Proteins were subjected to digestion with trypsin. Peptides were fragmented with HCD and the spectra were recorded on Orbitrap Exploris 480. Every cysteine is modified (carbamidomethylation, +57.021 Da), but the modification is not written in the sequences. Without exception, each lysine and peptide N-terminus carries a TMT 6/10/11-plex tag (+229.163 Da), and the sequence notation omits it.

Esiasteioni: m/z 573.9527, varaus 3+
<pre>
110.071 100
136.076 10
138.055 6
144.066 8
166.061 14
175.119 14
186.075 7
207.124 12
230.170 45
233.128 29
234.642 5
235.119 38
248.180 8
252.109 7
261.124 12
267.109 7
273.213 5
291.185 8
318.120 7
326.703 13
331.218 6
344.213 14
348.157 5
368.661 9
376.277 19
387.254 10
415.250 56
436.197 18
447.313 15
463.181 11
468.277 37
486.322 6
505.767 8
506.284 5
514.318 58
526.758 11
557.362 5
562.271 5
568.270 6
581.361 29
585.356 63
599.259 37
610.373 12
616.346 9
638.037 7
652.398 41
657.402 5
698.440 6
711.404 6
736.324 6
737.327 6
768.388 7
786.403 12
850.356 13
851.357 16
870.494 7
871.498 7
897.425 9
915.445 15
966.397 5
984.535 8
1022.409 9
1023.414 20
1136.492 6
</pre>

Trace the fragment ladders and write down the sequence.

The neutral mass of the precursor (m/z 573.9527, 3+) is 1718.836 Da.

y fragments, read from the C-terminus, starting with one water and one proton (19.018):
y1 175.119: +156.101 = R
y3 436.197: +261.078 = perhaps C(+57.02) + T, or M(+15.99) + N (order unknown)
y4 599.259: +163.062 = Y
y5 736.324: +137.065 = H
y ion 850.356: +114.032 = perhaps N, or G + G
y ion 1022.409: +172.053 = perhaps D + G (order unknown)
MH+ - last y ion: 697.43 = a gap (residues unknown)

Starting from a proton (1.007), the b series reads from the N-terminus:
b1 344.213: +343.206 = N with the terminal +229.16
b2 415.250: +71.037 = A
b3 514.318: +99.068 = V
b4 585.356: +71.038 = A
b5 698.440: +113.084 = L/I
b7 870.494: +172.054 = perhaps D + G (order unknown)
b ion 984.535: +114.041 = perhaps N, or G + G

That gives NAVAL{172.054}{114.041}HY{261.078}R; these steps do not settle the rest. I and L are not distinguished.

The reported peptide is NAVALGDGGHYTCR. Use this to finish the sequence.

The gap of 172.054 is GD, calculated 172.048.
The gap of 114.041 is GG, calculated 114.043.
The gap of 261.078 is TC(cam), calculated 261.078.
The whole peptide comes to 1718.836 Da, against 1718.836 measured.

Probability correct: 99%
Explained peaks: 110.071 (imm. H), 585.356 (b4), 514.318 (b3), 415.250 (b2), 230.170 (intact tag), 599.259 (y4), 436.197 (y3), 344.213 (b1), 175.119 (y1), 850.356 (y7), 387.254 (a2), 136.076 (imm. Y), 368.661 (y5 2+), 1022.409 (y9), 984.535 (b9), 871.498 (b7 iso1), 252.109 (internal GGH), 318.120 (y2-NH3), 870.494 (b7), 698.440 (b5), 486.322 (a3), 736.324 (y5), 557.362 (a4)